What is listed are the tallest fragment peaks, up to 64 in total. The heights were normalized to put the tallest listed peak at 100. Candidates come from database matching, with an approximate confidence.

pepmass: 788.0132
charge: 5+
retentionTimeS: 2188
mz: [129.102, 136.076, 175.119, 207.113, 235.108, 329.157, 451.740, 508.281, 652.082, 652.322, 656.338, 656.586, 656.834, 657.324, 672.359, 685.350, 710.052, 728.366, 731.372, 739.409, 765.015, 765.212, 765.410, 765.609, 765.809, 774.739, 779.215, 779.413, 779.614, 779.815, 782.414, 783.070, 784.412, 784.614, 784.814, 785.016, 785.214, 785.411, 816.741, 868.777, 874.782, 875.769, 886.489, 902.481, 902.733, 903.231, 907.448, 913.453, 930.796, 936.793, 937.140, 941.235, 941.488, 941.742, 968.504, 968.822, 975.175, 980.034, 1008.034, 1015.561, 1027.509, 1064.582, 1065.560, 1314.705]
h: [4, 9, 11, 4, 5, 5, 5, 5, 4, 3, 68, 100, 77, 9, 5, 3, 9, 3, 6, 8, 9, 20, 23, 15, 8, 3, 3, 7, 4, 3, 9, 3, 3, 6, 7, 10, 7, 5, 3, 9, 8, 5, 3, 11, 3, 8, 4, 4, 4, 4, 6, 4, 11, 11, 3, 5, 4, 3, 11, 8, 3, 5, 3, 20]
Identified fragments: 175.119 [y1 +R] | 874.782 [y22(3+)] | 936.793 [y24(3+) +AD] | 329.157 [b3 +DGR] | 739.409 [b7] | 902.481 [b8 +Y] | 451.740 [b8(2+)] | 1015.561 [b9 +I] | 508.281 [b9(2+)] | 1314.705 [b12 +LAD] | 728.366 [y6-NH3] | 784.412 [parent-H2O(5+)] | 136.076 [immonium Y] | 784.614 [parent-H2O(5+) isotope] | 784.814 [parent-H2O(5+) 2nd isotope] | 785.016 [parent-H2O(5+) 3rd isotope]
Top candidate: DGRPVTLYILADPWGSPYRYRLGSEQSIPTRTDR [tentative]
Neutral mass: 3935.030 Da

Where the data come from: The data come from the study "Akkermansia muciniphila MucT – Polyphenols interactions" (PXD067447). The sample was obtained from Akkermansia muciniphila ATCC BAA-835. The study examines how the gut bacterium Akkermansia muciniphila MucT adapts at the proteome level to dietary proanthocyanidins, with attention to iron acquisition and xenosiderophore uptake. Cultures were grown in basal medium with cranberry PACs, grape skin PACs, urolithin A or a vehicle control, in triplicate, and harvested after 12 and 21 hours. Conditions of this sample: strain: MucT (ATCC BAA-835); material: cells; medium: basal medium; treatment: vehicle control; time: 21 h. Enzyme used for proteolysis: trypsin. The measurements used Orbitrap Exploris 480 as the mass spectrometer and HCD for fragmentation.